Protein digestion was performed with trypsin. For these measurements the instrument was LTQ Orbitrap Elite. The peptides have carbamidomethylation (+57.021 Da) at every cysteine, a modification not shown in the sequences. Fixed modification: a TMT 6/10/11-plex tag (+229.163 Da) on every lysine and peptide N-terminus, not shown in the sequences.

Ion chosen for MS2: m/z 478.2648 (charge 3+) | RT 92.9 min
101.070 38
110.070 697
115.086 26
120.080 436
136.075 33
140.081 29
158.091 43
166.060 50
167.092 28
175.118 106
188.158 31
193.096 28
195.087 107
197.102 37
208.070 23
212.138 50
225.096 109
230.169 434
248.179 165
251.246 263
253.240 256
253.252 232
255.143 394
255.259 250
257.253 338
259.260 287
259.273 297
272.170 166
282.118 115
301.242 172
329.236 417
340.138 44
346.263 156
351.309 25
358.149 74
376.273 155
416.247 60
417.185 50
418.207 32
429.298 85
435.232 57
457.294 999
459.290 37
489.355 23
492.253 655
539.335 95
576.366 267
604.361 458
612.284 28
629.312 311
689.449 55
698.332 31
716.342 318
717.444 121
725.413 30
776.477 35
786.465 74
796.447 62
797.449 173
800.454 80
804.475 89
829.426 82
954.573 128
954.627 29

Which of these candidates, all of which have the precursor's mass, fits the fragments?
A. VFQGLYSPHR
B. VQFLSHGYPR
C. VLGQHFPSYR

B
b and y ions matched: 4 for A, 12 for B and 2 for C.

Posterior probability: 0.99
Peak labels: [(101.070, "imm(Q)"), (110.070, "imm(H)"), (120.080, "imm(F)"), (136.075, "imm(Y)"), (158.091, "y1-17"), (167.092, "int HG-28"), (175.118, "y1"), (195.087, "int HG"), (197.102, "int SH-28"), (225.096, "int SH"), (230.169, "cleaved tag"), (255.143, "y2-17"), (272.170, "y2"), (282.118, "int SHG"), (301.242, "a1"), (329.236, "b1"), (358.149, "int HGY"), (418.207, "y3-17"), (429.298, "a2"), (435.232, "y3"), (457.294, "b2"), (492.253, "y4"), (576.366, "a3"), (604.361, "b3"), (612.284, "y5-17"), (629.312, "y5"), (689.449, "a4"), (698.332, "y6-18"), (716.342, "y6"), (717.444, "b4"), (776.477, "a5"), (786.465, "b5-18"), (804.475, "b5"), (829.426, "y7")]